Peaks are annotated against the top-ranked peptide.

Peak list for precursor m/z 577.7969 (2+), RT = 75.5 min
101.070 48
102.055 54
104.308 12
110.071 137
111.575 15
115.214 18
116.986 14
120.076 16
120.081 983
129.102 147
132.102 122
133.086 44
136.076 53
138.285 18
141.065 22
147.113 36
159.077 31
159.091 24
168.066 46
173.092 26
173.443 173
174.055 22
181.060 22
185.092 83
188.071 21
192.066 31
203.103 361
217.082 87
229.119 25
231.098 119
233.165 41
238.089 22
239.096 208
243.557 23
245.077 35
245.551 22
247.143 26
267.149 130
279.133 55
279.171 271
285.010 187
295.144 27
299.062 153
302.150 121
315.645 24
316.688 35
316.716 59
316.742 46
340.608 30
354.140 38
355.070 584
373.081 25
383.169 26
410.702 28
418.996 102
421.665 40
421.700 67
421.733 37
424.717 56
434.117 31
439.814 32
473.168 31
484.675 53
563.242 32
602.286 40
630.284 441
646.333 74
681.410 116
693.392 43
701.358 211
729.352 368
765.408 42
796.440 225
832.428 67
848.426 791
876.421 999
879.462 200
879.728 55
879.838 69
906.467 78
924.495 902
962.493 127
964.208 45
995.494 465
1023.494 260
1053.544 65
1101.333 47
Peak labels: 132.102 is y1 +I | 279.171 is y2 +F | 681.410 is y5 +RVF | 796.440 is y6 +D | 924.495 is y7 +Q | 1053.544 is y8 +E | 231.098 is b2 +TE | 630.284 is b5 +QDR | 315.645 is b5^2 | 729.352 is b6 +V | 876.421 is b7 +F | 1023.494 is b8 +F | 203.103 is a2 | 602.286 is a5 | 701.358 is a6 | 848.426 is a7 | 995.494 is a8 | 247.143 is int(VF) | 267.149 is int(FF-28) | 295.144 is int(FF) | 101.070 is Imm-Q | 102.055 is Imm-E | 120.081 is Imm-F
Match: TEQDRVFFI (prob. 0.99)
Formula: C53H79N13O16; Calculated mass: 1153.5768 Da; Error: +2.1 ppm; Explained intensity: 63%; Taxon: Homo sapiens; Neutral mass: 1153.579 Da; Order taken from the database: none

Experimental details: The material is from Homo sapiens. Undigested sample; no protease applied. The instrument in this experiment was Orbitrap Fusion.